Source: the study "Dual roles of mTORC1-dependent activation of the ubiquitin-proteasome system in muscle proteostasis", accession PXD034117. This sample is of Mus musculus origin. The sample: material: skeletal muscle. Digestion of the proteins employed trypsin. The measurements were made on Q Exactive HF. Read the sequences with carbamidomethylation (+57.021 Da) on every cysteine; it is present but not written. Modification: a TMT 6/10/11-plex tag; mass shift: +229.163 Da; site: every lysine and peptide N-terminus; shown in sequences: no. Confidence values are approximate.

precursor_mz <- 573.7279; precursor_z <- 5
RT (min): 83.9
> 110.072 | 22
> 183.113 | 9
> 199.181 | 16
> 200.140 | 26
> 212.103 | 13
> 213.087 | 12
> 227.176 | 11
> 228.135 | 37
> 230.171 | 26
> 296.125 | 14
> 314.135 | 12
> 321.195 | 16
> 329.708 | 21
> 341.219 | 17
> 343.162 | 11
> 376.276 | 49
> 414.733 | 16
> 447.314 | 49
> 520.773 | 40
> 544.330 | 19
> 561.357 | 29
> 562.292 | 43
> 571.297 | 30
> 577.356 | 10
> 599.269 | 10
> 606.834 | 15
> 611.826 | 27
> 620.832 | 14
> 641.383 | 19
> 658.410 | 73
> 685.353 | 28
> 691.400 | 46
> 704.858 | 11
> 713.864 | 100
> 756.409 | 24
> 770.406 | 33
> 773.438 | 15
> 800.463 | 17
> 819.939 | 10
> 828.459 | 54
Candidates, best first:
- YALNHPDTVEGLVLINIDPNAK, 99%
Formula: C124[13C]8H212N30[15N]2O38
Cleavages seen: 15 of 21
Order taken from the database: Y1-L3, P6-D7, L14-I17
Fragment matches: y1 at 376.28 | y2 at 447.31 | y3 at 561.36 | y4 at 658.41 | y4++ at 329.71 | y5 at 773.44 | b3 at 577.36 | b4 at 691.40 | b5 at 828.46 | b5++ at 414.73 | b7++ at 520.77 | b8++ at 571.30 | b9++ at 620.83 | b10++ at 685.35 | b11++ at 713.86 | b12++ at 770.41 | b13++ at 819.94 | y3-NH3 at 544.33 | y4-NH3 at 641.38 | y4-NH3++ at 321.20 | y5-NH3 at 756.41 | b8-H2O++ at 562.29 | b9-H2O++ at 611.83 | b11-H2O++ at 704.86 | a5 at 800.46 | internal LI-CO at 199.18 | internal LN-CO at 200.14 | internal PN at 212.10 | internal PD at 213.09 | internal LI at 227.18 | internal LN at 228.14 | internal PDT-H2O at 296.13 | internal PDT at 314.14 | internal LIN at 341.22 | internal NID at 343.16 | internal PDTVEG at 599.27 | H immonium at 110.07 | whole tag at 230.17